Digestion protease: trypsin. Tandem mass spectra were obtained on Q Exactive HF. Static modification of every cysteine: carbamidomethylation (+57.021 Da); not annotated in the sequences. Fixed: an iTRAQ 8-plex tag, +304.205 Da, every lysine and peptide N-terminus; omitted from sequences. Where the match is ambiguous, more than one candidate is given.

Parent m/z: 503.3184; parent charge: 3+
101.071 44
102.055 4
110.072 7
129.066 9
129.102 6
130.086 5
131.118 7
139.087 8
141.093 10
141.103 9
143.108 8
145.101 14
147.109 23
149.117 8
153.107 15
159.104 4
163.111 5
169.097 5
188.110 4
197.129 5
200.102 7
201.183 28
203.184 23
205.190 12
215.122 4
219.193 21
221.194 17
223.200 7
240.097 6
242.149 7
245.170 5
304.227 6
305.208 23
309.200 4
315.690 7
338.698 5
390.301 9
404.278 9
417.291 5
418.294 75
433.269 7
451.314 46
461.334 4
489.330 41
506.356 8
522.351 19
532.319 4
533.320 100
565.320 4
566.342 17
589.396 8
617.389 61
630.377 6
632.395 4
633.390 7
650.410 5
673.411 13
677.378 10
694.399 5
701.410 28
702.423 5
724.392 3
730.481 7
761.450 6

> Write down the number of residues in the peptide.
Residues: 8.

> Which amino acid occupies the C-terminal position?
Lysine (K)

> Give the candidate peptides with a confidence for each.
- LAQIQQAK (prob. 0.99)

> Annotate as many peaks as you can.
Imm-Q = 101.071; whole tag = 305.208; a1+ = 390.301; b1+ = 418.294; y1+ = 451.314; a2+ = 461.334; b2+ = 489.330; y2+ = 522.351; a3+ = 589.396; b3+ = 617.389; y3-H2O+ = 632.395; y3+ = 650.410

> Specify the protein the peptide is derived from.
Double-stranded RNA-binding protein Staufen homolog 2 (A0A8C2NYG0), residues 332 to 339 (shared; other genes: 12).

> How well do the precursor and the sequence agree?
Taking 503.3187 as the calculated m/z, the error equals -0.6 ppm.